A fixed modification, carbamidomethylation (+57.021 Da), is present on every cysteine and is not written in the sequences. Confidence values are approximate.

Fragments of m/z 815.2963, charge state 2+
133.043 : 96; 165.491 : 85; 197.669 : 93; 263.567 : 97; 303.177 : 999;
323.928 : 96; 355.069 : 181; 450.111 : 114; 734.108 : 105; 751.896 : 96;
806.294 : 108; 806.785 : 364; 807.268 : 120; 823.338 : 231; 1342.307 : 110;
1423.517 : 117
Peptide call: CECYGHSASCDQR [0.90]
Precursor error: +0.9 ppm; Explained intensity: 68%; Bonds covered: 3 of 12; Order not shown by the fragments: C1-C3, Y4-H6, S7-D11, Q12-R13
Peak annotations: y2 (303.18), y7 (823.34), b3 (450.11), b6 (807.27), a1 (133.04), prec-H2O 2+ (806.29), prec-NH3 2+ (806.79)

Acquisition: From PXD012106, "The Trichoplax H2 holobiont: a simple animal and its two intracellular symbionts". This one is from Trichoplax sp. H2. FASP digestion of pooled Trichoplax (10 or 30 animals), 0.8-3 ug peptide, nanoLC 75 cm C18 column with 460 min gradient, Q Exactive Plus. Recorded for this sample: material: whole animals. The digestion used trypsin. Fragmentation was carried out by HCD.